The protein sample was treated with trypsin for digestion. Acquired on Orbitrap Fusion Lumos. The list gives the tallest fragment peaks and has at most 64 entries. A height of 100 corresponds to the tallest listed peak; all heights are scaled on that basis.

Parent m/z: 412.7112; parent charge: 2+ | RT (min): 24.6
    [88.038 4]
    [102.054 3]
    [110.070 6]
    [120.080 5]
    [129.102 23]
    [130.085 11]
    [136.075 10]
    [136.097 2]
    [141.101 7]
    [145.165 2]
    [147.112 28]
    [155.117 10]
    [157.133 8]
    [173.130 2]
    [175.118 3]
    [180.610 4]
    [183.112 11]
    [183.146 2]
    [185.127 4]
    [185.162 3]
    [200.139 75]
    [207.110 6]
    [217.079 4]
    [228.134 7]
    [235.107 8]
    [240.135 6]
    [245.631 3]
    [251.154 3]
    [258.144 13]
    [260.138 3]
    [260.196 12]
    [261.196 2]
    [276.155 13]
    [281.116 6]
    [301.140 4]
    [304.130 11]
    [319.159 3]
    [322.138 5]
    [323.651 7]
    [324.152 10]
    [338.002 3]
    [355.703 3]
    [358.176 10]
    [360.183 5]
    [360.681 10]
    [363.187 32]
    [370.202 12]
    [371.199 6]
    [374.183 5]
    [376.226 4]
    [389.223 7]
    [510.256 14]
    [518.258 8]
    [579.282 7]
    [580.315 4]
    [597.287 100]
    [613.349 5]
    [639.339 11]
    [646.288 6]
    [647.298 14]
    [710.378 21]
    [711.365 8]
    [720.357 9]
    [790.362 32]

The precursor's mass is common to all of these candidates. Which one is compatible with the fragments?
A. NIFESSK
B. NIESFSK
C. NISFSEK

C (NISFSEK). Matched b and y fragment ions: 4 for A, 4 for B and 7 for C.

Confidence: 99%
Assignments: 597.29 = y_5 | 200.14 = a_2 | 363.19 = y_3 | 147.11 = y_1 | 129.10 = y_1-H2O | 710.38 = y_6 | 510.26 = y_4 | 276.16 = y_2 | 258.14 = y_2-H2O | 130.09 = y_1-NH3 | 304.13 = internal SFS-H2O | 235.11 = internal SF | 579.28 = y_5-H2O | 228.13 = b_2 | 207.11 = internal SF-CO | 120.08 = imm(F) | 322.14 = internal SFS | 102.05 = imm(E)